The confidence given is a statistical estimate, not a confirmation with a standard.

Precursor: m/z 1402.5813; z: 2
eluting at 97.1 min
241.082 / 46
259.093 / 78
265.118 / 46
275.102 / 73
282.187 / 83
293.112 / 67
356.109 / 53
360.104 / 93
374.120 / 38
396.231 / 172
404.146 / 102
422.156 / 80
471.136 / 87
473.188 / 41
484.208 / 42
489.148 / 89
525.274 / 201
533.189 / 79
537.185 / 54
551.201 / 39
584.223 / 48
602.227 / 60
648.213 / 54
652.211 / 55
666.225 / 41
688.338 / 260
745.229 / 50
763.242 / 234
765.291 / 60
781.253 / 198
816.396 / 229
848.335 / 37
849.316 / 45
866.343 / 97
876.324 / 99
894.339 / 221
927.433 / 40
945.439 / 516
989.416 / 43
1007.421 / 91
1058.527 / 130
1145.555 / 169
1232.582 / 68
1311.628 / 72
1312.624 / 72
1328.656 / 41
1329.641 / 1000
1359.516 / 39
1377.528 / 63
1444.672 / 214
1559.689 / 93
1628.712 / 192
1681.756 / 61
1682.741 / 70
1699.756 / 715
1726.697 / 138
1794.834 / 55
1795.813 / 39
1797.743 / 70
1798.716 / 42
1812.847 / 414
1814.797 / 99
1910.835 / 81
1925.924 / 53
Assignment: EYEEDDILAS(+79.97)DDPSSIEQYENTR(+6.02) 0.99
Chemical formula: C107[13C]6H169N28O53P
Calculated mass: 2803.1329 Da
Precursor mass error: +5.4 ppm
Bonds covered: 20 of 22
Source protein: Trimethylguanosine synthase (TGS1, Q96RS0)
Species: Homo sapiens
Measured neutral mass: 2803.148 Da
Order not fixed by the main ion series: E1-Y2, T22-R23
Annotation:
241.082 / 46 "int. EE-H2O"
259.093 / 78 "int. EE"
265.118 / 46 "a2"
275.102 / 73 "b2-H2O"
282.187 / 83 "y2"
293.112 / 67 "b2"
356.109 / 53 "int. EED-H2O"
360.104 / 93 "int. EDD"
374.120 / 38 "int. EED"
396.231 / 172 "y3"
404.146 / 102 "b3-H2O"
422.156 / 80 "b3"
471.136 / 87 "unknown"
473.188 / 41 "int. EDDI"
484.208 / 42 "unknown"
489.148 / 89 "int. EEDD"
525.274 / 201 "y4"
533.189 / 79 "b4-H2O"
537.185 / 54 "int. YEED"
551.201 / 39 "b4"
584.223 / 48 "unknown"
602.227 / 60 "unknown"
648.213 / 54 "b5-H2O"
652.211 / 55 "unknown"
666.225 / 41 "b5"
688.338 / 260 "y5"
745.229 / 50 "unknown"
763.242 / 234 "b6-H2O"
765.291 / 60 "unknown"
781.253 / 198 "b6"
816.396 / 229 "y6"
848.335 / 37 "unknown"
849.316 / 45 "unknown"
866.343 / 97 "a7"
876.324 / 99 "b7-H2O"
894.339 / 221 "b7"
927.433 / 40 "y7-H2O"
945.439 / 516 "y7"
989.416 / 43 "b8-H2O"
1007.421 / 91 "b8"
1058.527 / 130 "y8"
1145.555 / 169 "y9"
1232.582 / 68 "y10"
1311.628 / 72 "y11-H2O"
1312.624 / 72 "y11-NH3"
1328.656 / 41 "unknown"
1329.641 / 1000 "y11"
1359.516 / 39 "unknown"
1377.528 / 63 "b12-H3PO4"
1444.672 / 214 "y12"
1559.689 / 93 "y13"
1628.712 / 192 "y14-H3PO4"
1681.756 / 61 "unknown"
1682.741 / 70 "unknown"
1699.756 / 715 "y15-H3PO4"
1726.697 / 138 "y14"
1794.834 / 55 "unknown"
1795.813 / 39 "unknown"
1797.743 / 70 "y15"
1798.716 / 42 "unknown"
1812.847 / 414 "y16-H3PO4"
1814.797 / 99 "unknown"
1910.835 / 81 "y16"
1925.924 / 53 "y17-H3PO4"

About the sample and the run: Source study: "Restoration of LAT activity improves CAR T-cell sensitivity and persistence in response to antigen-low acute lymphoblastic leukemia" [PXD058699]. The biological material was derived from Homo sapiens. Recorded for this sample: strain: Jurkat (CD22BBz CAR clone) co-incubated with NALM6; material: cells; time: 15 min co-incubation; extract: phosphopeptides (TiO2 and Fe-NTA enrichment); fraction: high pH fraction 11. Proteolytic enzyme: trypsin. Acquisition details: instrument Q Exactive HF-X, fragmentation HCD.